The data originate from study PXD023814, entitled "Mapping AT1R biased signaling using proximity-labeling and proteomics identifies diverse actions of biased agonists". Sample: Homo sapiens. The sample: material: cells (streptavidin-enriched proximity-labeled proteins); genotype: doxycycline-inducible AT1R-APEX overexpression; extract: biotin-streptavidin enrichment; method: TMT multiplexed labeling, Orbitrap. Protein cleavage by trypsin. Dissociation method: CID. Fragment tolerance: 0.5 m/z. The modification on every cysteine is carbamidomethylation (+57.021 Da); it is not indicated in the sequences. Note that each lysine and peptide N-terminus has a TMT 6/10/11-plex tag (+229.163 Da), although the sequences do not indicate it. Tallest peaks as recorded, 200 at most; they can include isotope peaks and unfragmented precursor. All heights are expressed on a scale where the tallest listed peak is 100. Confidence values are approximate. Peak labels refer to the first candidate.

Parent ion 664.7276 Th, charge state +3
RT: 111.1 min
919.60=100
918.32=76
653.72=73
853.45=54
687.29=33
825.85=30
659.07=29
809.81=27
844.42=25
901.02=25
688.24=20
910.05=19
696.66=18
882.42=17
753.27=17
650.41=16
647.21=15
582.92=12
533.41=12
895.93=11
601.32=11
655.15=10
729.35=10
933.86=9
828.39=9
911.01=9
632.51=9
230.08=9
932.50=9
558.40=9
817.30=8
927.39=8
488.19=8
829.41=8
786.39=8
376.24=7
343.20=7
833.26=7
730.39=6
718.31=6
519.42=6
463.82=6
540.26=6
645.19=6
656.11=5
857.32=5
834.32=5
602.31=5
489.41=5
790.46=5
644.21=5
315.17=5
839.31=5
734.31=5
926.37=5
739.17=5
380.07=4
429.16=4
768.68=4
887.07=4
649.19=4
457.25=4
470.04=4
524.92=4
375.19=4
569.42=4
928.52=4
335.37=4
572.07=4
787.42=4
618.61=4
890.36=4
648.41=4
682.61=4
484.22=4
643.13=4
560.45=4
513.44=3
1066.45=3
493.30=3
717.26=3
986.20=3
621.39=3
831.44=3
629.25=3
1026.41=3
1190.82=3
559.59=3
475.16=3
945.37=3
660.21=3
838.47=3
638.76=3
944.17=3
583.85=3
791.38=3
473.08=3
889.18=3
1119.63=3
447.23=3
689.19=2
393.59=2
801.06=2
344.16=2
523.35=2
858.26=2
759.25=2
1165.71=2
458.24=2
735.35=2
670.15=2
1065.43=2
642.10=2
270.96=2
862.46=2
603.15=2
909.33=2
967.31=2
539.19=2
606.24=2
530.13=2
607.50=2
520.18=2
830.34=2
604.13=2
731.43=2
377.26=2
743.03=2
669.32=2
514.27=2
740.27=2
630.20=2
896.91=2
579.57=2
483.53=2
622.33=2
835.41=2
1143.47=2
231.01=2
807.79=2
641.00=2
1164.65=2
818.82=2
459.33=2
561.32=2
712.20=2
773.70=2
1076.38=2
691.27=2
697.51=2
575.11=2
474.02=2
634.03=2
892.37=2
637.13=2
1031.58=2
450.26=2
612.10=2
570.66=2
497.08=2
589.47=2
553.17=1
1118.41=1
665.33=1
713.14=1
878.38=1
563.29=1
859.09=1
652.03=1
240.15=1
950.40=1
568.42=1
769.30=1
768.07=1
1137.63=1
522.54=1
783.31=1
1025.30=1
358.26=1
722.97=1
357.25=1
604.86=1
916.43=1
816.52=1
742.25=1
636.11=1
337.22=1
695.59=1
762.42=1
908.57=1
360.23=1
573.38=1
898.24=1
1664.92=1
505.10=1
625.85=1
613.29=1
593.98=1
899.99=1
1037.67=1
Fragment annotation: no ion series assigned
Possible sequences: unidentified
Neutral mass: 1991.161 Da